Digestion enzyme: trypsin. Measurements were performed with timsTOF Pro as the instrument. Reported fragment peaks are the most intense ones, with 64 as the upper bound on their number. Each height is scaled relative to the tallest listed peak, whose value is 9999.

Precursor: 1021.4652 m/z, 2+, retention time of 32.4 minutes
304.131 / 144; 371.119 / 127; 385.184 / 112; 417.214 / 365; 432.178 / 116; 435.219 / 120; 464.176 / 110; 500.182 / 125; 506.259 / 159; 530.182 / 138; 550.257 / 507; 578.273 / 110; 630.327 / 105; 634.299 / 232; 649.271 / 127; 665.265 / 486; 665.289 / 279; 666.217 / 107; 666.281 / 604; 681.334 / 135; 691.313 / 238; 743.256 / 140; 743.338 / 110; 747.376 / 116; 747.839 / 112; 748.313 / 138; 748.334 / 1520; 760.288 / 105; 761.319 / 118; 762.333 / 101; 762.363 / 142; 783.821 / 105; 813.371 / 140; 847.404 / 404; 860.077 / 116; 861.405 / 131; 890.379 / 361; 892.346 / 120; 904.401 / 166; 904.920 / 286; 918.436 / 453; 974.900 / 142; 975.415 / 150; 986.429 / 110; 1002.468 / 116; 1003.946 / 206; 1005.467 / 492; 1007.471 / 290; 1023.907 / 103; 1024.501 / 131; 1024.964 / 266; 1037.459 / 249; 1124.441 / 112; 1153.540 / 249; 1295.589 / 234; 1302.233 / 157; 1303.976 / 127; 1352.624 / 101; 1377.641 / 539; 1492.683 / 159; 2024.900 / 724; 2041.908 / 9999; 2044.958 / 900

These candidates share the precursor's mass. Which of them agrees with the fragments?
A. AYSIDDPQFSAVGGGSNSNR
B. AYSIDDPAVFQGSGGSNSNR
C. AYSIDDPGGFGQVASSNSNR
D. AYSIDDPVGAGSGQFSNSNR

Answer: A, AYSIDDPQFSAVGGGSNSNR. The b and y ion matches total 15 for A, 9 for B, 7 for C and 9 for D.

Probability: 0.99
Ion assignments: b3-H2O at 304.13, b4-H2O at 417.21, b4 at 435.22, b5 at 550.26, int(PQFSAV) at 630.33, y6 at 634.30, b6 at 665.29, y7 at 691.31, y8 at 748.33, b7 at 762.33, y9 at 847.40, b8 at 890.38, y18++ at 904.40, y10 at 918.44, y11 at 1005.47, b9 at 1037.46, y14 at 1377.64, y15 at 1492.68